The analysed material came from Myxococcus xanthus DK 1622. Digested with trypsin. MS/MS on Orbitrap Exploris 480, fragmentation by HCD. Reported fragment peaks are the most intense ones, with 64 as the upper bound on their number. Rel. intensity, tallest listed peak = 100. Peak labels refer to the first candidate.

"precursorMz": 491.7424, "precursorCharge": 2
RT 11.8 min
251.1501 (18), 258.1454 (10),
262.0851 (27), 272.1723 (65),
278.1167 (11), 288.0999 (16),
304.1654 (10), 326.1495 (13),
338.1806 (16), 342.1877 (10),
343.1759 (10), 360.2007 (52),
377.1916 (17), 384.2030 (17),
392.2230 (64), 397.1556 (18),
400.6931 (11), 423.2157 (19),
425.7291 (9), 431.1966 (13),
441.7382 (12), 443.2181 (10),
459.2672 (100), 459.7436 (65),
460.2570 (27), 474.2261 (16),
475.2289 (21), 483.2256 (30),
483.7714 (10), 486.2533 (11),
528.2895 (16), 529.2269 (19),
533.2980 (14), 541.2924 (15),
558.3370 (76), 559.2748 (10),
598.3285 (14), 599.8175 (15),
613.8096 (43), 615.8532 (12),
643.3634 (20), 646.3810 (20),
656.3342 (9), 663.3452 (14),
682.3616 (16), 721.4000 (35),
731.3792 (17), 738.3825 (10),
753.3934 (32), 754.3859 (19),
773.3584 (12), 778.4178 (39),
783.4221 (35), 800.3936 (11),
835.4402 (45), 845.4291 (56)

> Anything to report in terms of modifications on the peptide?
Yes, this peptide carries oxidation on M1.

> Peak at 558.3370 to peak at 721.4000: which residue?
For a gap of 163.0630, the match is tyrosine (Y), with residue mass 163.0633.

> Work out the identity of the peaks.
262.0851: b3, 342.1877: y3-H2O, 343.1759: y3-NH3, 360.2007: y3, 459.2672: y4, 459.7436: precursor-CH4SO 2+, 483.2256: precursor-NH3 2+, 558.3370: y5, 721.4000: y6, 778.4178: y7, 835.4402: y8

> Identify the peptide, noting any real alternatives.
M(ox)GGYVVQGR
Conf.: very strong